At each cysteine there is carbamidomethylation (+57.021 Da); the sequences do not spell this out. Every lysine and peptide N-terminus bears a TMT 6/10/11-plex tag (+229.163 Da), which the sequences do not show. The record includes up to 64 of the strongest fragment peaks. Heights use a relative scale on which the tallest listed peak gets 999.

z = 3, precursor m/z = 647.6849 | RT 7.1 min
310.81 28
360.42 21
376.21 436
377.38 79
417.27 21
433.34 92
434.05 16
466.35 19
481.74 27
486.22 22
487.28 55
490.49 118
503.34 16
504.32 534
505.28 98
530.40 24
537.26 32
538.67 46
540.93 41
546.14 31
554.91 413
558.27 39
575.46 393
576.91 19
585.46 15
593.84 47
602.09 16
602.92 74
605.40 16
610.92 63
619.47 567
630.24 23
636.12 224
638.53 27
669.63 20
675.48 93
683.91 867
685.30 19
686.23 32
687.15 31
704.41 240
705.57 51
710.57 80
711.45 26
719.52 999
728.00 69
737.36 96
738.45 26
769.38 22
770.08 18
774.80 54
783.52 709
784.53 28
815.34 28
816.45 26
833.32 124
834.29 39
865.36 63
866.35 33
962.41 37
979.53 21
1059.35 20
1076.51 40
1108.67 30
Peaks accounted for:
mz,ion
376.21,y1
377.38,y1 isotope
433.34,b6^2
486.22,y2-H2O
487.28,y2-NH3
490.49,b7^2
504.32,y2
505.28,y2 isotope
537.26,b3
538.67,y7^2
554.91,b8^2
558.27,y3-NH3
575.46,y3
602.92,y8^2
619.47,b9^2
683.91,b10^2
704.41,y4
705.57,y4 isotope
719.52,b11^2
737.36,b5
783.52,b12^2
833.32,y5
834.29,y5 isotope
865.36,b6
866.35,b6 isotope
962.41,y6
979.53,b7
1076.51,y7
1108.67,b8
First choice: HVATVQNEEEAQK
P(correct): 99%
Modifications: only the fixed ones
Elemental formula: C77[13C]8H139N21[15N]2O28
Monoisotopic mass: 1940.0369 Da
Precursor error: -2.1 ppm
Matched intensity: 83%
Cleavages seen: 9 of 12
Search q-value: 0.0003
Taxon: Homo sapiens
Neutral mass: 1940.033 Da

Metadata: The sample derives from Homo sapiens. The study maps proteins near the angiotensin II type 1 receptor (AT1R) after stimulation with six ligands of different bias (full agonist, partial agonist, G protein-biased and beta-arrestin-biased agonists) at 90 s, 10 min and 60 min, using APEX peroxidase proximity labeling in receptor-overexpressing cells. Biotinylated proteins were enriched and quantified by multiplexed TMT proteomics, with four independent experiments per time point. Digestion enzyme: trypsin. The technique used to fragment the peptides was CID. Expect fragment mass errors of up to 0.5 m/z.